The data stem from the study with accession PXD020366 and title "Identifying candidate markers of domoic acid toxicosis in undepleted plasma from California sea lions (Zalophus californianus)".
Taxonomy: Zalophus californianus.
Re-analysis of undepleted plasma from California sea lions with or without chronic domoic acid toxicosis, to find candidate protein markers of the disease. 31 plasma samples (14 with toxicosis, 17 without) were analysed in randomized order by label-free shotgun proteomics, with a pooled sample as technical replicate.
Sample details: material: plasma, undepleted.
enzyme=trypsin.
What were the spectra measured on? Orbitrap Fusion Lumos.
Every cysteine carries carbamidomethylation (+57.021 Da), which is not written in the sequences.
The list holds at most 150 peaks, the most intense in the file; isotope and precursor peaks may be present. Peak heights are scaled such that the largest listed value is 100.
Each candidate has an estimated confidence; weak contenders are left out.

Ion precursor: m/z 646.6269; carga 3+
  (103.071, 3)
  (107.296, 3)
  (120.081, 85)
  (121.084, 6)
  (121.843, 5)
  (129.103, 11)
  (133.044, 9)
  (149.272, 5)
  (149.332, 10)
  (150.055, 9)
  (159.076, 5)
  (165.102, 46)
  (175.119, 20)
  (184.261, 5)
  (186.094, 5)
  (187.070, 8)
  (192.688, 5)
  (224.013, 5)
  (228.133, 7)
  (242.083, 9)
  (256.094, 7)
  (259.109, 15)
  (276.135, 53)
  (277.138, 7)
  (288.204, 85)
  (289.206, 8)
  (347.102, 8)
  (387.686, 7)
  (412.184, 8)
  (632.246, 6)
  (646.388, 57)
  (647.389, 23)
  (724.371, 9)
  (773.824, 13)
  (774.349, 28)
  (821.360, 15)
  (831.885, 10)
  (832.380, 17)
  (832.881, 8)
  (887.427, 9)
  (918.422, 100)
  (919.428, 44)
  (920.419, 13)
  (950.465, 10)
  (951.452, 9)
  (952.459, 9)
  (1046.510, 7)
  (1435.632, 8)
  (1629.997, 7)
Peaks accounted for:
918.422  y8
120.081  Imm-F
288.204  y2
276.135  b2
919.428  y8 iso1
175.119  y1
832.380  y14(2+) iso1
821.360  y7
259.109  b2-NH3
773.824  y13-NH3(2+)
831.885  y14(2+)
133.044  Imm-C(cam)
832.881  y14(2+) iso2
289.206  y2 iso1
1435.632  y12
277.138  b2 iso1
1046.510  y9
228.133  internal QV
121.084  Imm-F iso1
Best hit: FQVQDCNKPSSEDDIR - good
Calculated monoisotopic mass: 1936.8585 Da; Explained intensity: 60%; Bond coverage: 7 of 15; Protein match: Ceruloplasmin (LOC113918504, A0A6J2CL08); Location: 351-366; Species: Zalophus californianus; Measured neutral mass: 1936.859 Da; Specificity: one end was not made by the enzyme